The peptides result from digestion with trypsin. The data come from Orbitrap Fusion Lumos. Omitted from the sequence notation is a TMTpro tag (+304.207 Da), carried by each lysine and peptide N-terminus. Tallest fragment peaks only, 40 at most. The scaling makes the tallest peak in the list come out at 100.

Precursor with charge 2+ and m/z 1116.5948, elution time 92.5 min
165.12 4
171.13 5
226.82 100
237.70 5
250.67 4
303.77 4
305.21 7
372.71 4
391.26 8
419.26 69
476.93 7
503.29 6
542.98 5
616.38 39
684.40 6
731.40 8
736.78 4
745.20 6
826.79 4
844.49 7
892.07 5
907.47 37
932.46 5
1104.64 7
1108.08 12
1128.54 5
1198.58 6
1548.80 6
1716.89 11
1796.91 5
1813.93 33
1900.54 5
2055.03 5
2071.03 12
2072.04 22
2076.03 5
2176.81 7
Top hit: NPPAGEEEFLLDLLTNR
Reliability: confident
Elemental formula: C93[13C]7H159N23[15N]2O32
Monoisotopic mass: 2231.1759 Da
Precursor error: -0.4 ppm
Precursor neutral mass: 2231.175 Da
Stretches of unproven order: P3-A4, G5-E8, F9-L10, L14-R17
Fragment matches: 503.29 = y4; 616.38 = y5; 731.40 = y6; 844.49 = y7; 1104.64 = y9; 1548.80 = y13; 1716.89 = y15; 1813.93 = y16; 907.47 = y16^2; 419.26 = b1; 684.40 = b4; 1128.54 = b8; 1796.91 = y16-NH3; 391.26 = a1; 1108.08 = p-NH3^2; 305.21 = intact tag